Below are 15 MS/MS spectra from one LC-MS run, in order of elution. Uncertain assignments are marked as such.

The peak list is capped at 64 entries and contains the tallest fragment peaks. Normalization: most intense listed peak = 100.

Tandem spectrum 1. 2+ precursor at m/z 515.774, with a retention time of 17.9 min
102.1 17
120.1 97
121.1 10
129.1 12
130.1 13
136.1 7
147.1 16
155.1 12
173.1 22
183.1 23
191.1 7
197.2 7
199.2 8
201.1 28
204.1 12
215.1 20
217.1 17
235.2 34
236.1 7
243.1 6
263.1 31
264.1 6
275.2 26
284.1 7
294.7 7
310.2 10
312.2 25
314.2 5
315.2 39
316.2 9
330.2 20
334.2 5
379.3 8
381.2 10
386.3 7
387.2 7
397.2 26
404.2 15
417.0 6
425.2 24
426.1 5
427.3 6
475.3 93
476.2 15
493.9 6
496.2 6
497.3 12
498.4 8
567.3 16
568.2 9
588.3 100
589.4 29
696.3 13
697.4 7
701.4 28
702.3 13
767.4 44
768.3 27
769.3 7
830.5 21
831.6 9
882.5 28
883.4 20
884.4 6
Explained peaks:
mz,ion
147.1,y1 +K
204.1,y2 +G
275.2,y3 +A
404.2,y4 +Q(+0.98)
475.3,y5 +A
588.3,y6 +I
294.7,y6++
701.4,y7 +I
830.5,y8 +E
201.1,b2 +EA
330.2,b3 +E
129.1,y1-H2O
130.1,y1-NH3
386.3,y4-H2O
183.1,b2-H2O
312.2,b3-H2O
425.2,b4-H2O
102.1,a1
173.1,a2
426.1,b4-H2O isotope
476.2,y5 isotope
589.4,y6 isotope
702.3,y7 isotope
831.6,y8 isotope
Interpretation: EAEIIAQ(+0.98)AGK (firm)
Molecular formula: C44H75N11O17
Precursor neutral mass: 1029.533 Da

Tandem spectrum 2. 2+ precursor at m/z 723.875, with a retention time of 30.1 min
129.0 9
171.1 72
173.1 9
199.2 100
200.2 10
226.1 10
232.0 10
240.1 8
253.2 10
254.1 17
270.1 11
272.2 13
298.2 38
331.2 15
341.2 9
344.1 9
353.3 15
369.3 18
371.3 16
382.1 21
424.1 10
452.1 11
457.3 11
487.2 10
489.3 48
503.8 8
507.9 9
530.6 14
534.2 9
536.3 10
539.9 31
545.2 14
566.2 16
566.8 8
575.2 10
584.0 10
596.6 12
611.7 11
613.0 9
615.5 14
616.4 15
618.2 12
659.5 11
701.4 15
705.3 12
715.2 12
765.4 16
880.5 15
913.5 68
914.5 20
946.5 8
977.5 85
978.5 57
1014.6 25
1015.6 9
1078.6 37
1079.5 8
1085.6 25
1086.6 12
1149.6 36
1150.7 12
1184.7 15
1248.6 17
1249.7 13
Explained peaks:
mz,ion
232.0,y2 +GR
331.2,y3 +V
487.2,y5 +GV
765.4,y7 +M(+15.99)M
880.5,y8 +D
977.5,y9 +P
489.3,y9++
1078.6,y10 +T
539.9,y10++
1149.6,y11 +A
1248.6,y12 +V
199.2,b2 +VV
298.2,b3 +V
369.3,b4 +A
171.1,a2
341.2,a4
715.2,p-H2O++
978.5,y9 isotope
1079.5,y10 isotope
1150.7,y11 isotope
1249.7,y12 isotope
Interpretation: VVVATPDM(+15.99)MGVVGR (fair); VVVATPDMM(+15.99)GVVGR (speculative)
These differ only in where the modification sits.
Precursor neutral mass: 1445.735 Da

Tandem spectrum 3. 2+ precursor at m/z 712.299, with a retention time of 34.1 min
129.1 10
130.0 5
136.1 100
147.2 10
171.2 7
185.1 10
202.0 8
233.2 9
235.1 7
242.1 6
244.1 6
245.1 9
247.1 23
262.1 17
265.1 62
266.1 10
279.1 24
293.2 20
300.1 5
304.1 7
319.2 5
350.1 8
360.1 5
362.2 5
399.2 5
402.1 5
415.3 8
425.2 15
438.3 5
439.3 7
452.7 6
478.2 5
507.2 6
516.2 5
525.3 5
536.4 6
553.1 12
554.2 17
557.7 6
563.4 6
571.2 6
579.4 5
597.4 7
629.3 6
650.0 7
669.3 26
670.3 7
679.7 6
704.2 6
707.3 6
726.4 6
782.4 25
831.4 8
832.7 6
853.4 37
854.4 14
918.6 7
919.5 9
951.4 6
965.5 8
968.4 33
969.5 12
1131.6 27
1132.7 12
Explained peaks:
mz,ion
147.2,y1 +K
262.1,y2 +D
425.2,y3 +Y
554.2,y4 +Q(+0.98)
669.3,y5 +D
782.4,y6 +L
853.4,y7 +A
968.4,y8 +D
1131.6,y9 +Y
293.2,b2 +EY
571.2,b4 +YD
129.1,y1-H2O
244.1,y2-H2O
245.1,y2-NH3
951.4,y8-NH3
553.1,b4-H2O
265.1,a2
136.1,imm(Y)
670.3,y5 isotope
854.4,y7 isotope
969.5,y8 isotope
1132.7,y9 isotope
Interpretation: EYYDALDQ(+0.98)YDK (firm)
Molecular formula: C64H86N12O25
Precursor neutral mass: 1422.583 Da

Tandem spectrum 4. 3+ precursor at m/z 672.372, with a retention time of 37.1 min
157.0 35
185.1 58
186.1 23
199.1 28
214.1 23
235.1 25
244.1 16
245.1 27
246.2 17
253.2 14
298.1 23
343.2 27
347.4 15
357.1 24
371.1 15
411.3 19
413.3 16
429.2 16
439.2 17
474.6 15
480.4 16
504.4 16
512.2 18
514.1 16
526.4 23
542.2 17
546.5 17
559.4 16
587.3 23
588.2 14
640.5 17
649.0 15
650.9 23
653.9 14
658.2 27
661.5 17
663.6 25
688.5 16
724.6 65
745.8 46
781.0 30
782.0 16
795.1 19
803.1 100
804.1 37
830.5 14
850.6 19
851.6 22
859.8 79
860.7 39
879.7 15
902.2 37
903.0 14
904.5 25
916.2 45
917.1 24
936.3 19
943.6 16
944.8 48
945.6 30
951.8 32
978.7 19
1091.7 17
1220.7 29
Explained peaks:
mz,ion
504.4,y4
439.2,y8++
978.7,y9 +T
1091.7,y10 +L
546.5,y10++
688.5,y13++ +GNL
745.8,y14++ +N
803.1,y15++ +D
859.8,y16++ +I
916.2,y17++ +I
951.8,y18++ +A
185.1,b2 +IA
298.1,b3 +I
411.3,b4 +I
526.4,b5 +D
640.5,b6 +N
157.0,a2
Interpretation: IAIIDNGNLLTSGTKEQ(+0.98)VK (good)
Molecular formula: C87H151N23O31
Precursor neutral mass: 2014.094 Da

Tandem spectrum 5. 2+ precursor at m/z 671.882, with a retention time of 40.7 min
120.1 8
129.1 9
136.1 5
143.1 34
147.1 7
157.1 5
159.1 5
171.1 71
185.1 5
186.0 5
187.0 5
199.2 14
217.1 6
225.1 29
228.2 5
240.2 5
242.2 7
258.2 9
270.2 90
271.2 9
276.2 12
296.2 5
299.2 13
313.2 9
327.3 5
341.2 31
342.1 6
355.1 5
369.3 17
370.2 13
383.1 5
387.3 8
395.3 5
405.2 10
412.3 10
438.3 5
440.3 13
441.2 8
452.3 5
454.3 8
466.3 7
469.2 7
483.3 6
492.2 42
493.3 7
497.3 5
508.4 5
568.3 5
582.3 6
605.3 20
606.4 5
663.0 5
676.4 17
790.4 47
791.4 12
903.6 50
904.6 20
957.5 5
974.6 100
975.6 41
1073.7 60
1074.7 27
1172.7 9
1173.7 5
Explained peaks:
mz,ion
147.1,y1 +K
276.2,y2 +Q(+0.98)
405.2,y3 +E
492.2,y4 +S
605.3,y5 +I
676.4,y6 +A
790.4,y7 +N
903.6,y8 +L
452.3,y8++
974.6,y9 +A
1073.7,y10 +V
1172.7,y11 +V
171.1,b2 +GL
270.2,b3 +V
369.3,b4 +V
440.3,b5 +A
129.1,y1-H2O
258.2,y2-H2O
387.3,y3-H2O
957.5,y9-NH3
143.1,a2
242.2,a3
412.3,a5
663.0,p-H2O++
493.3,y4 isotope
606.4,y5 isotope
791.4,y7 isotope
904.6,y8 isotope
975.6,y9 isotope
1074.7,y10 isotope
1173.7,y11 isotope
Interpretation: GLVVALNAISEQ(+0.98)K (firm)
Molecular formula: C59H103N15O20
Precursor neutral mass: 1341.749 Da

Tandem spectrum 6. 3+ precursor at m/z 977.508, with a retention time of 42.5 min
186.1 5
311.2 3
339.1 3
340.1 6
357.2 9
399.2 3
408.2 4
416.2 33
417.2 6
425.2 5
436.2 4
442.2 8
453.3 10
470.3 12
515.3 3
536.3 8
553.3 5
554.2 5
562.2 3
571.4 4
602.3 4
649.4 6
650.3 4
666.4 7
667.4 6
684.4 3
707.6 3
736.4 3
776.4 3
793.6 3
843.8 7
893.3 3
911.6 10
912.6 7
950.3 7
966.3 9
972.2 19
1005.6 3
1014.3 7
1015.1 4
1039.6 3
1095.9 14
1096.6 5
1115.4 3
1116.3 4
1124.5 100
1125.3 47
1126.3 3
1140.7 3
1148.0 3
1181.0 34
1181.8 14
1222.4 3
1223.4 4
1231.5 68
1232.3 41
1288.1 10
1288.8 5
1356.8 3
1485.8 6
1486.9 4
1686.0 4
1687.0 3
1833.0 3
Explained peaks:
mz,ion
416.2,y4
515.3,y5 +V
602.3,y6 +S
911.6,y9 +PVL
1039.6,y10 +K
1140.7,y11 +T
1356.8,y13 +DT
1485.8,y14 +E
1686.0,y16 +TV
950.3,y18++ +NV
1095.9,y20++ +YQ
1124.5,y21++ +G
1181.0,y22++ +I
1231.5,y23++ +T
1288.1,y24++ +I
186.1,b2 +AN
357.2,b4 +GN
470.3,b5 +I
571.4,b6 +T
684.4,b7 +I
399.2,y4-NH3
339.1,b4-H2O
340.1,b4-NH3
453.3,b5-NH3
553.3,b6-H2O
554.2,b6-NH3
666.4,b7-H2O
442.2,a5
417.2,y4 isotope
912.6,y9 isotope
1486.9,y14 isotope
1687.0,y16 isotope
Interpretation: ANGNITIGYQNVTVEDTTKPVLSVPGDK (firm)
Molecular formula: C127H208N34O45
Precursor neutral mass: 2929.502 Da

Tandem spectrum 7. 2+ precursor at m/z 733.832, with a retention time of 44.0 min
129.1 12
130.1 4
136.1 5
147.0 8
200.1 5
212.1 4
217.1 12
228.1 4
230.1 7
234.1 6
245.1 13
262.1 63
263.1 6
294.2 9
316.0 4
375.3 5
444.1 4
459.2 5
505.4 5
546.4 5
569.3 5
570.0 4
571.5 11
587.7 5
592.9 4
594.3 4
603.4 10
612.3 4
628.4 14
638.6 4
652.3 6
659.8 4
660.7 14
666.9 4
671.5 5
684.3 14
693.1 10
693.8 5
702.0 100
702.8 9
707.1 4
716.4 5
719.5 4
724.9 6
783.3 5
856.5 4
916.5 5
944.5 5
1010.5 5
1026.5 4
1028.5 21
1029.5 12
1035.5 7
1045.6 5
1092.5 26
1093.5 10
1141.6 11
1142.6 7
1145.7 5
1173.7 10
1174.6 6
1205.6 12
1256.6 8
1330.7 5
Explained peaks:
mz,ion
147.0,y1 +K
294.2,y2 +M(+15.99)
1035.5,y8
1092.5,y9 +G
1205.6,y10 +I
603.4,y10++
660.7,y11++ +N
262.1,b2 +FN
375.3,b3 +I
569.3,b5 +GD(+21.98)
684.3,b6 +D
944.5,b8 +LF
1045.6,b9 +T
1173.7,b10 +Q
129.1,y1-H2O
505.4,y4-H2O
652.3,y5-H2O
245.1,b2-NH3
1028.5,b9-NH3
916.5,a8
1145.7,a10
724.9,p-H2O++
1029.5,b9-NH3 isotope
1093.5,y9 isotope
1174.6,b10 isotope
Interpretation: FNIGDDLFTQM(+15.99)K with a sodium ion in place of a proton (+21.982 Da); the site is not settled (good)
Precursor neutral mass: 1465.649 Da

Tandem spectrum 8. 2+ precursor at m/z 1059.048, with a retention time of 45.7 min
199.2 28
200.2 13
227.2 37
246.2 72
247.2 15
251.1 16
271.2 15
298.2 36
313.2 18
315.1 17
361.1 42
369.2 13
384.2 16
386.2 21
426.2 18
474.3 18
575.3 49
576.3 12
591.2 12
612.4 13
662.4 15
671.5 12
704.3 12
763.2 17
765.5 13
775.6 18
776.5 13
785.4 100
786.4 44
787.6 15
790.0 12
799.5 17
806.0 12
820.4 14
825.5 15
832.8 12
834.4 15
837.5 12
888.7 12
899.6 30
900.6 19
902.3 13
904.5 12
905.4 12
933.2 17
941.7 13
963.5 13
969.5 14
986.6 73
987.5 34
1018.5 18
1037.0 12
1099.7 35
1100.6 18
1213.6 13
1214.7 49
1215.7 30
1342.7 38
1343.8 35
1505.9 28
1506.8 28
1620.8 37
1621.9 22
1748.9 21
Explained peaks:
mz,ion
246.2,y2 +AR
361.1,y3 +D
474.3,y4 +I
575.3,y5 +T
785.4,y7 +PI
899.6,y8 +N
986.6,y9 +S
1099.7,y10 +L
1213.6,y11 +N
1342.7,y12 +Q(+0.98)
1505.9,y13 +Y
1620.8,y14 +D
1748.9,y16 +GA
227.2,b2 +IL
298.2,b3 +A
369.2,b4 +A
426.2,b5 +G
612.4,b7 +AD
775.6,b8 +Y
904.5,b9 +Q(+0.98)
1018.5,b10 +N
671.5,y6-NH3
969.5,y9-NH3
837.5,y15-H2O++
199.2,a2
576.3,y5 isotope
786.4,y7 isotope
900.6,y8 isotope
987.5,y9 isotope
1100.6,y10 isotope
1343.8,y12 isotope
1506.8,y13 isotope
1621.9,y14 isotope
Interpretation: ILAAGADYQ(+0.98)NLSNPITIDAR (fair); ILAAGADYQN(+0.98)LSNPITIDAR (speculative)
These differ only in where the modification sits.
Precursor neutral mass: 2116.081 Da

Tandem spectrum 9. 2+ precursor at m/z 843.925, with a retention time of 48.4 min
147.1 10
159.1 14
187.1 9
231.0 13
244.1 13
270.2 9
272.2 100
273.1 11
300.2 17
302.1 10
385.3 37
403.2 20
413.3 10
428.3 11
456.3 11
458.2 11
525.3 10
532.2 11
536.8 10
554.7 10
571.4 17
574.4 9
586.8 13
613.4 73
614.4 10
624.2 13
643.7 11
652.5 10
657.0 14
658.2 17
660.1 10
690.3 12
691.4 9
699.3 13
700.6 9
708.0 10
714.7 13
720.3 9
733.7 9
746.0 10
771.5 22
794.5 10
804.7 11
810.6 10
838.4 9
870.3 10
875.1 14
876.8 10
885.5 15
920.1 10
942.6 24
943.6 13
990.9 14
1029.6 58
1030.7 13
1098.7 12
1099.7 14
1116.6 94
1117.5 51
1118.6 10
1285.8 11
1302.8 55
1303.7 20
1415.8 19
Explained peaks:
mz,ion
403.2,y3 +RID
613.4,y5 +PL
771.5,y7 +GT
885.5,y8 +N
942.6,y9 +G
1029.6,y10 +S
1116.6,y11 +S
1302.8,y12 +W
1415.8,y13 +L
272.2,b3 +DGV
385.3,b4 +L
571.4,b5 +W
658.2,b6 +S
159.1,imm(W)
614.4,y5 isotope
943.6,y9 isotope
1030.7,y10 isotope
1117.5,y11 isotope
1303.7,y12 isotope
Interpretation: DGVLWSSGNGTPLRID (firm)
Molecular formula: C73H115N21O25
Precursor neutral mass: 1685.835 Da

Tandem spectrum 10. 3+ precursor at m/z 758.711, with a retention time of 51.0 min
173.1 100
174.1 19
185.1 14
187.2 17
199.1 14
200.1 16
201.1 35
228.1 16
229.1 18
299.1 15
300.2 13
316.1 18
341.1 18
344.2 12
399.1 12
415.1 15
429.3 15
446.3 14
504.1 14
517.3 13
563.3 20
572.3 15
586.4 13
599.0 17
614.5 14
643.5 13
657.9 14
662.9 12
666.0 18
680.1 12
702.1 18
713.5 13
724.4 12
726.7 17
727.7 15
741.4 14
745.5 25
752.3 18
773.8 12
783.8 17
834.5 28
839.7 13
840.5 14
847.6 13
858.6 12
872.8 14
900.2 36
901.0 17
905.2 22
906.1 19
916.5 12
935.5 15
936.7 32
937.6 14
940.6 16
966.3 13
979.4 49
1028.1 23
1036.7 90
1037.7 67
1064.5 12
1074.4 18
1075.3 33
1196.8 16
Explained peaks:
mz,ion
563.3,y4
1196.8,y9
599.0,y9++
783.8,y12++ +LQE
834.5,y13++ +T
900.2,y14++ +M
935.5,y15++ +A
979.4,y16++ +S
1036.7,y17++ +D
201.1,b2 +SL
316.1,b3 +D
773.8,b14++
586.4,b11-H2O++
173.1,a2
752.3,p-H2O+++
Interpretation: SLDSAMTLQEIEDIYRPYK with an M+2 precursor (firm)
Molecular formula: C100H158N24O34S
Precursor neutral mass: 2273.111 Da (M+2 peak)

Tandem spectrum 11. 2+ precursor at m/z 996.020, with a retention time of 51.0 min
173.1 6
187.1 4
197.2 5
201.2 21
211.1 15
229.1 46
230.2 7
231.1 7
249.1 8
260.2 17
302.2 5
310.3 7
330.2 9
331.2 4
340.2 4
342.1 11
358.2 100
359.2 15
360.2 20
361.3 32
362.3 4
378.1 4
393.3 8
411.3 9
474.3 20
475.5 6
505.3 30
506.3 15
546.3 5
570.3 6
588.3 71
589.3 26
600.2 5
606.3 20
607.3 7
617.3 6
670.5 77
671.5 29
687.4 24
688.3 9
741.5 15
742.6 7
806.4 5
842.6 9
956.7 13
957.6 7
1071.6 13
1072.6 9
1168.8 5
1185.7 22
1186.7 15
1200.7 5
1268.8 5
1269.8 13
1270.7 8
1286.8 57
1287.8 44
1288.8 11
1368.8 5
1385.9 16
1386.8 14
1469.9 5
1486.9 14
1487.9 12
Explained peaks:
mz,ion
260.2,y2 +LK
361.3,y3 +T
474.3,y4 +L
670.5,y6 +PV
741.5,y7 +A
842.6,y8 +T
956.7,y9 +N
1071.6,y10 +D
1185.7,y11 +N
1286.8,y12 +T
1385.9,y13 +V
1486.9,y14 +T
229.1,b2 +(+27.99)-TV
358.2,b3 +E
505.3,b4 +F
606.3,b5 +T
806.4,b7 +VT
1168.8,y11-NH3
1268.8,y12-H2O
1269.8,y12-NH3
1368.8,y13-NH3
1469.9,y14-NH3
211.1,b2-H2O
340.2,b3-H2O
588.3,b5-H2O
687.4,b6-H2O
201.2,a2
330.2,a3
359.2,b3 isotope
362.3,y3 isotope
475.5,y4 isotope
589.3,b5-H2O isotope
607.3,b5 isotope
671.5,y6 isotope
688.3,b6-H2O isotope
742.6,y7 isotope
957.6,y9 isotope
1072.6,y10 isotope
1186.7,y11 isotope
1270.7,y12-NH3 isotope
1287.8,y12 isotope
1386.8,y13 isotope
1487.9,y14 isotope
Interpretation: (+27.99)-TVEFTVTNDNTAPVLTLK (good)
Molecular formula: C88H143N21O31
Precursor neutral mass: 1990.025 Da

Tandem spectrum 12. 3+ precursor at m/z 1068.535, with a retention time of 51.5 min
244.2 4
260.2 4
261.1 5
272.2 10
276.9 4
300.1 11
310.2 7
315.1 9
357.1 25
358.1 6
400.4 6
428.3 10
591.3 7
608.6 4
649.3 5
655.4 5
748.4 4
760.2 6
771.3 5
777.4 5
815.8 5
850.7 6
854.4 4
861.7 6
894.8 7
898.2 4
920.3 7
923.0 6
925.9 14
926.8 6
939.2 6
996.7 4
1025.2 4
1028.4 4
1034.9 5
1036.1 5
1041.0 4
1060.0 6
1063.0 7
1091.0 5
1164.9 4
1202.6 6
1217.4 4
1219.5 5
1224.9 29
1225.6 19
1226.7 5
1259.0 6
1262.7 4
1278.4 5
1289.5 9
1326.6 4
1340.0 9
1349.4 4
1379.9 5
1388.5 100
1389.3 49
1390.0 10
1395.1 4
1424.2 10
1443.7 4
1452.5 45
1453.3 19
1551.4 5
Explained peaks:
mz,ion
260.2,y2 +LK
591.3,y5 +FAL
1224.9,y23++
1289.5,y24++ +E
1340.0,y25++ +T
1388.5,y26++ +P
1452.5,y28++ +GA
300.1,b2 +IW
357.1,b3 +G
428.3,b4 +A
272.2,a2
925.9,y17++ or y26+++
358.1,b3 isotope
Interpretation: IWGAPTEPSVTRGDINDDGTIDSVDFALLK with an M+1 precursor (good)
Molecular formula: C141H220N36O49
Precursor neutral mass: 3202.583 Da (M+1 peak)

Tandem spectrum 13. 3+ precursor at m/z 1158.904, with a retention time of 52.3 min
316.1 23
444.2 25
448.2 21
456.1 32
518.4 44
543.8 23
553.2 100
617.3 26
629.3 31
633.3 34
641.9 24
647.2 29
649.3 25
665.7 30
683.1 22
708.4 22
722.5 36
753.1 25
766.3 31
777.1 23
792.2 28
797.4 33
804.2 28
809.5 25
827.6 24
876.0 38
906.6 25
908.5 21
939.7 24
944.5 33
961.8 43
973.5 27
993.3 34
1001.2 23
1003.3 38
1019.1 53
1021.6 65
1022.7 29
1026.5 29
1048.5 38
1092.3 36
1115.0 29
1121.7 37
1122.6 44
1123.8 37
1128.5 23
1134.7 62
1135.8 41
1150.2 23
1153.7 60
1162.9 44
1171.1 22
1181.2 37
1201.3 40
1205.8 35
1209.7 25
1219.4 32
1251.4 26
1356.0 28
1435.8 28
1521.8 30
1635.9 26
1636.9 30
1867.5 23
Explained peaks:
mz,ion
444.2,y4
722.5,y6 +DY
906.6,y8 +AI
1021.6,y9 +D
1134.7,y10 +I
1205.8,y11 +A
1521.8,y14 +SDN
1635.9,y15 +N
518.4,b4
633.3,b5 +N(+0.98)
908.5,b8 +SST
1122.6,b10 +TI
797.4,b15++
1171.1,b22++
1022.7,y9 isotope
1636.9,y15 isotope
Interpretation: KYLLN(+0.98)SSTTINTANADMNSDNAIDAIDYALLK (tentative); KYLLNSSTTIN(+0.98)TANADMNSDNAIDAIDYALLK (speculative); KYLLNSSTTINTAN(+0.98)ADMNSDNAIDAIDYALLK (speculative); KYLLNSSTTINTANADMNSDN(+0.98)AIDAIDYALLK (speculative)
These differ only in where the modification sits.
Precursor neutral mass: 3473.690 Da

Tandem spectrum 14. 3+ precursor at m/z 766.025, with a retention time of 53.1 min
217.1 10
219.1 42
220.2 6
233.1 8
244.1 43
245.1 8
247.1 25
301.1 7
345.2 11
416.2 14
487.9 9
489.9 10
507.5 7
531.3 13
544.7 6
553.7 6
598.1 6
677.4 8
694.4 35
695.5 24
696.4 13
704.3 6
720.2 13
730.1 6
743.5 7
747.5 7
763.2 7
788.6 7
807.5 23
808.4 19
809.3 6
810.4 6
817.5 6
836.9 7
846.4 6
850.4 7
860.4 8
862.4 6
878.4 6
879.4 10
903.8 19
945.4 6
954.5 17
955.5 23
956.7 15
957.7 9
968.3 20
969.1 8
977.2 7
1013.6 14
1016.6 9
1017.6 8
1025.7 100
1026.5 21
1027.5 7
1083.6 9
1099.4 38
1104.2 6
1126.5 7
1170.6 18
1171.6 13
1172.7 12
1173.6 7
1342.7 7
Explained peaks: none made
Interpretation: unidentified
Precursor neutral mass: 2295.053 Da

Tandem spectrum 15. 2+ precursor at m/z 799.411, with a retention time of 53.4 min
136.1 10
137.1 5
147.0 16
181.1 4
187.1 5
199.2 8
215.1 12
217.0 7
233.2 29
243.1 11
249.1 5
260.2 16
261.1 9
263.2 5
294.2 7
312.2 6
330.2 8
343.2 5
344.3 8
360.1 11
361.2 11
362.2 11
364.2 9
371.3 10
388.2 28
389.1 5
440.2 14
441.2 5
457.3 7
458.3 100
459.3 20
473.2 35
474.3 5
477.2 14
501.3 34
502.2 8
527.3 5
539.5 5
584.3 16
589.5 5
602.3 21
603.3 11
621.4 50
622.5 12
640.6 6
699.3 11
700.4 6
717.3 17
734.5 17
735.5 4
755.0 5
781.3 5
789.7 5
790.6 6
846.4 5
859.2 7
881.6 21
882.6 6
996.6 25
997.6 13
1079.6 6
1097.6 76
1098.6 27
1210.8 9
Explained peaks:
mz,ion
147.0,y1 +K
260.2,y2 +L
458.3,y4 +PT
621.4,y5 +Y
734.5,y6 +I
881.6,y7 +F
996.6,y8 +D
1097.6,y9 +T
1210.8,y10 +I
388.2,b3 +EE(-18.01)F
501.3,b4 +I
602.3,b5 +T
717.3,b6 +D
343.2,y3-H2O
344.3,y3-NH3
1079.6,y9-H2O
584.3,b5-H2O
699.3,b6-H2O
846.4,b7-H2O
360.1,a3
473.2,a4
790.6,p-H2O++
136.1,imm(Y)
389.1,b3 isotope
459.3,y4 isotope
502.2,b4 isotope
603.3,b5 isotope
622.5,y5 isotope
700.4,b6-H2O isotope
735.5,y6 isotope
882.6,y7 isotope
997.6,y8 isotope
1098.6,y9 isotope
Interpretation: EE(-18.01)FITDFIYPTLK (tentative); E(-18.01)EFITDFIYPTLK (tentative)
These differ only in where the modification sits.
Precursor neutral mass: 1596.807 Da

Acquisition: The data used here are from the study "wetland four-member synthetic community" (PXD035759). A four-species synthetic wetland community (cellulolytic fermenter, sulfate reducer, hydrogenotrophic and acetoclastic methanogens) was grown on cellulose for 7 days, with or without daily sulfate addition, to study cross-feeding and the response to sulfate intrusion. Conditions of this sample: organism: Ruminiclostridium cellulolyticum + Desulfovibrio vulgaris + Methanospirillum hungatei + Methanosaeta concilii; strain: H10 + Hildenborough + JF-1 + GP6; material: cells (quad-culture cell pellet); medium: modified VM medium with 10 g/L cellulose. Enzymatic digestion was performed using trypsin. Measured on LTQ Orbitrap Elite (HCD). Fragment masses are of low resolution, good to about 0.5 m/z.